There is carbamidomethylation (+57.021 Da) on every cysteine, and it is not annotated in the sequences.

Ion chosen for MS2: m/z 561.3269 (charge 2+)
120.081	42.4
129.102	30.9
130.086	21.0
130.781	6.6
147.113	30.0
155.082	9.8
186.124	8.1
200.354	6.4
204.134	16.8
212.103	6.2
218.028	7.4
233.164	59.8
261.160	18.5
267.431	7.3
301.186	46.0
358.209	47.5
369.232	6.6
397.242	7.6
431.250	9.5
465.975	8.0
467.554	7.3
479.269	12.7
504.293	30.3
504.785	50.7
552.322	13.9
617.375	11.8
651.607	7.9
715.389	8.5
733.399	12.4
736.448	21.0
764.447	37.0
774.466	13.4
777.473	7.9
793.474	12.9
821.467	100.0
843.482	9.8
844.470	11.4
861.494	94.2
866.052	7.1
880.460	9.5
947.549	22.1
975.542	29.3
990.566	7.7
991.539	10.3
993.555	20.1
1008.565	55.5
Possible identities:
#1 LFSRLFGPGK	confident
Precursor mass error: -0.1 ppm
Bond coverage: 9 of 9
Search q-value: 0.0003
Protein: Transcription initiation factor TFIID subunit 1 (LOC113491941, A0A7E5V9L8)
Protein positions: 213-222
Species: Trichoplusia ni
Peaks accounted for: 147.11 (y1+ +K) | 204.13 (y2+ +G) | 301.19 (y3+ +P) | 358.21 (y4+ +G) | 774.47 (y7+ +RLF) | 861.49 (y8+ +S) | 431.25 (y8++) | 1008.57 (y9+ +F) | 504.79 (y9++) | 261.16 (b2+ +LF) | 504.29 (b4+ +SR) | 617.38 (b5+ +L) | 764.45 (b6+ +F) | 821.47 (b7+ +G) | 975.54 (b9+ +PG) | 129.10 (y1-H2O+) | 130.09 (y1-NH3+) | 186.12 (y2-H2O+) | 843.48 (y8-H2O+) | 844.47 (y8-NH3+) | 991.54 (y9-NH3+) | 479.27 (b9-H2O++) | 233.16 (a2+) | 736.45 (a6+) | 793.47 (a7+) | 947.55 (a9+) | 552.32 (p-H2O++) | 155.08 (int. GP) | 212.10 (int. GPG) | 120.08 (F immonium)

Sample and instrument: The sample is from Trichoplusia ni. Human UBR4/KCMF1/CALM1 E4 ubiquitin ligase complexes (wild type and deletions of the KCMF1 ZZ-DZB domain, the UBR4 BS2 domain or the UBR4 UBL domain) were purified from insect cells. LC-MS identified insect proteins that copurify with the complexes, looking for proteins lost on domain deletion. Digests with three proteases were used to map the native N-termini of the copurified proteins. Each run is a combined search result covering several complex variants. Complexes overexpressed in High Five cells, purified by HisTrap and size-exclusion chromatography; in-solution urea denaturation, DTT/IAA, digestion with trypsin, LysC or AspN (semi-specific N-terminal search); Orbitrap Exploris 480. Enzyme: trypsin. Setup: Orbitrap Exploris 480, HCD.